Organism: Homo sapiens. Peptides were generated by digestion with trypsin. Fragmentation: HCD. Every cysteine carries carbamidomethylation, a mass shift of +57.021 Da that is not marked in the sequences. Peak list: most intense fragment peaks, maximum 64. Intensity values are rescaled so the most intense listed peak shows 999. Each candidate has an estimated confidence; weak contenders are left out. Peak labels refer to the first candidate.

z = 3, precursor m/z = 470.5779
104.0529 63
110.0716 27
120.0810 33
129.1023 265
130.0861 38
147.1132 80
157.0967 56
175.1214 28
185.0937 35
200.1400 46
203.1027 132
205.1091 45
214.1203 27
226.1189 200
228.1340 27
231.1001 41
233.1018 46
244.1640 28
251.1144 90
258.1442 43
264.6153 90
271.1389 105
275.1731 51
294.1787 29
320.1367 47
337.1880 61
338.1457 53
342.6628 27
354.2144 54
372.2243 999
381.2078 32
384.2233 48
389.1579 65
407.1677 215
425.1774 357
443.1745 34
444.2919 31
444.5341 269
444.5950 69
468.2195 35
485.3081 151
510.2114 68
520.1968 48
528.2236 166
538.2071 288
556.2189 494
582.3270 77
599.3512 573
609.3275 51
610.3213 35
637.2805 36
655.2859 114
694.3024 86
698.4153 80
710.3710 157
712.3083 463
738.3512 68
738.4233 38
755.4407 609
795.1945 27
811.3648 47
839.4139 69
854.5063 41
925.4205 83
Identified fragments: 147.1132 = y1 +K | 275.1731 = y2 +Q | 372.2243 = y3 +P | 485.3081 = y4 +L | 599.3512 = y5 +N | 698.4153 = y6 +V | 755.4407 = y7 +G | 854.5063 = y8 +V | 251.1144 = b2 +(ac)-AH | 338.1457 = b3 +S | 425.1774 = b4 +S | 556.2189 = b5 +M | 655.2859 = b6 +V | 712.3083 = b7 +G | 925.4205 = b9 +VN | 129.1023 = y1-H2O | 130.0861 = y1-NH3 | 258.1442 = y2-NH3 | 354.2144 = y3-H2O | 582.3270 = y5-NH3 | 233.1018 = b2-H2O | 320.1367 = b3-H2O | 407.1677 = b4-H2O | 538.2071 = b5-H2O | 637.2805 = b6-H2O | 694.3024 = b7-H2O | 528.2236 = a5 | 157.0967 = internal-VG | 200.1400 = internal-NL-CO | 214.1203 = internal-VN | 226.1189 = internal-PQ | 228.1340 = internal-NL | 271.1389 = internal-GVN | 384.2233 = internal-GVNL | 104.0529 = Imm-M | 110.0716 = Imm-H
Shortlist:
  (ac)-AHSSMVGVNLPQK, almost certain
PTMs: acetylation on the N-terminus; Elemental formula: C60H100N18O19S; Share of listed intensity explained: 79%; From protein: Phosphoglycerate kinase 1 (PGK1, P00558); Observed mass: 1408.712 Da; Residues the ladder does not order: A1-H2